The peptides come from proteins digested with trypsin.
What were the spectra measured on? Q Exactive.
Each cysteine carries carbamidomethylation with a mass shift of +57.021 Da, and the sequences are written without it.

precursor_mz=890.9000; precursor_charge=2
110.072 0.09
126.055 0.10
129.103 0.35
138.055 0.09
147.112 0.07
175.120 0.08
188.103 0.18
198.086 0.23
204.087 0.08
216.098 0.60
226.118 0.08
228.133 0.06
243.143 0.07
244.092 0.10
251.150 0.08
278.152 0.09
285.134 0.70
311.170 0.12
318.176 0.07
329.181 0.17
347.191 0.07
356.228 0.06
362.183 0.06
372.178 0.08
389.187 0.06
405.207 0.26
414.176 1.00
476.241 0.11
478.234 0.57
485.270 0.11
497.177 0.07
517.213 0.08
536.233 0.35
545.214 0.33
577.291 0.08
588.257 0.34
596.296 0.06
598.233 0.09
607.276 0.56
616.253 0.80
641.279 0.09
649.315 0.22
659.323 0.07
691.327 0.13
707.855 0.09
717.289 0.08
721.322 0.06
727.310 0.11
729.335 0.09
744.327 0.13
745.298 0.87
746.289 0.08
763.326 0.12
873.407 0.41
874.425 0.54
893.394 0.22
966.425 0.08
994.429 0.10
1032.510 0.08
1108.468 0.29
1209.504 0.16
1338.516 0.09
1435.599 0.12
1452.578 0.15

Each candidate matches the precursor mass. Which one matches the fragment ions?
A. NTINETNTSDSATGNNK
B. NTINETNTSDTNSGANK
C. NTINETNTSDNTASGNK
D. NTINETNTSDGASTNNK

NTINETNTSDNTASGNK, candidate C.

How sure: high
Assignments:
147.112: y1
318.176: y3
405.207: y4
476.241: y5
577.291: y6
691.327: y7
893.394: y9
994.429: y10
1108.468: y11
1209.504: y12
216.098: b2
329.181: b3
129.103: y1-H2O
243.143: y2-H2O
1435.599: y14-NH3
198.086: b2-H2O
311.170: b3-H2O
188.103: a2